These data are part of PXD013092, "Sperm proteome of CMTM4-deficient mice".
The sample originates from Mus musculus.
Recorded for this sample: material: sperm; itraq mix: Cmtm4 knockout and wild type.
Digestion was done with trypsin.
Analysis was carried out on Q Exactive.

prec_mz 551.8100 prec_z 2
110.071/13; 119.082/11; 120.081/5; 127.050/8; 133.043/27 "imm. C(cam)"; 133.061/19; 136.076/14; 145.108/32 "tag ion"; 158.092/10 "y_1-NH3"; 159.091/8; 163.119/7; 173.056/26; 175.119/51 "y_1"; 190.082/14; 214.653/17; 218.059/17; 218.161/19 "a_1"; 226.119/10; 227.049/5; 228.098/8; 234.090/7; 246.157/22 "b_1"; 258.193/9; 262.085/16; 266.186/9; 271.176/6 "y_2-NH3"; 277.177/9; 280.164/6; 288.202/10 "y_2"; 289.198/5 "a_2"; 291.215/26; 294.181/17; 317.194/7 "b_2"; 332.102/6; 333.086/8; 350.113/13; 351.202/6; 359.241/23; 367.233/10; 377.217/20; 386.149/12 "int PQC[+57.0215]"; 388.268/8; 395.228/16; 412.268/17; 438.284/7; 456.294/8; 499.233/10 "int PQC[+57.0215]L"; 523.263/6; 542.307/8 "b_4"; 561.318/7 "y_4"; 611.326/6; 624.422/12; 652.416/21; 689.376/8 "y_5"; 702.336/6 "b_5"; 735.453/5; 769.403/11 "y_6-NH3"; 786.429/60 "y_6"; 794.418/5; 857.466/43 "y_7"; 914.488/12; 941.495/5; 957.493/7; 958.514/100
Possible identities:
1. [+144.1021]-TAPQC[+57.0215]LLR, 99%
Elemental formula: C44[13C]3H83N14[15N]O13S | Calculated monoisotopic mass: 1101.6086 Da | Precursor mass error: -2.9 ppm | Explained intensity: 37% | Cleavages seen: 7 of 7 | Taxon: Mus musculus | Observed mass: 1101.605 Da